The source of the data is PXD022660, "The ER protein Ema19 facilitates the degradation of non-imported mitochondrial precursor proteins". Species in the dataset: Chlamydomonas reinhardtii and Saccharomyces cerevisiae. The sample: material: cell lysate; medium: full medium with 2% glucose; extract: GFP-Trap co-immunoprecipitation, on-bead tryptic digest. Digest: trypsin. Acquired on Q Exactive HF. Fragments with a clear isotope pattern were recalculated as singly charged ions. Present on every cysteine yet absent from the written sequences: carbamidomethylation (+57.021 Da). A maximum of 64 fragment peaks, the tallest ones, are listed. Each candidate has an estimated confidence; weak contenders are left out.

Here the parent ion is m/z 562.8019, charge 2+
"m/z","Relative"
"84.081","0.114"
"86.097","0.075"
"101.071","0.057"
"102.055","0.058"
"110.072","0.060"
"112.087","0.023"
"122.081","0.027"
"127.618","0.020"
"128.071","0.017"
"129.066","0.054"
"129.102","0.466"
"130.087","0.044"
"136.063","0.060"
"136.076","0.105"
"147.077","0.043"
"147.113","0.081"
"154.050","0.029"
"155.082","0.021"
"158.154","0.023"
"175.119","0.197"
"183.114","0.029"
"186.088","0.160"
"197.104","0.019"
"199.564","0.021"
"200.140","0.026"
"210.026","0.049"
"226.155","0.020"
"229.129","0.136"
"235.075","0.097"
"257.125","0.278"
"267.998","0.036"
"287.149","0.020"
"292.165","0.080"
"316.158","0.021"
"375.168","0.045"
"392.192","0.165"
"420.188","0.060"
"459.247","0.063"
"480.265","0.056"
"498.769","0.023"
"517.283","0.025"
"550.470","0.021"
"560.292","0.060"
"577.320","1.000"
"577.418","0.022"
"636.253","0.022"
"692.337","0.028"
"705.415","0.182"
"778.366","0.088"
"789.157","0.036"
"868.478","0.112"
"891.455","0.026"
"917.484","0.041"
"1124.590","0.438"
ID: AGGAYKPPHAR (99%)
Modified residues: none
Monoisotopic mass: 1123.5887 Da
Error: +0.5 ppm
Bond coverage: 7 of 10
From protein: Eukaryotic translation initiation factor 2A (YGR054W, P53235)
Residues: 504-514
Protein's organism: Saccharomyces cerevisiae
Precursor neutral mass: 1123.589 Da
Residues whose order the peaks leave open: A1-G2, P8-A10
What each peak is: y1 at 175.119, y4 at 480.265, y5 at 577.320, y6 at 705.415, y7 at 868.478, y9^2 at 498.769, b2 at 129.066, b3 at 186.088, b4 at 257.125, b5 at 420.188, y2-NH3 at 229.129, y5-NH3 at 560.292, a2 at 101.071, a5 at 392.192, prec at 1124.590, int(KP) at 226.155, int(YK) at 292.165, immonium K-NH3 at 84.081, immonium H at 110.072, immonium R-NH3 at 112.087, immonium Y at 136.076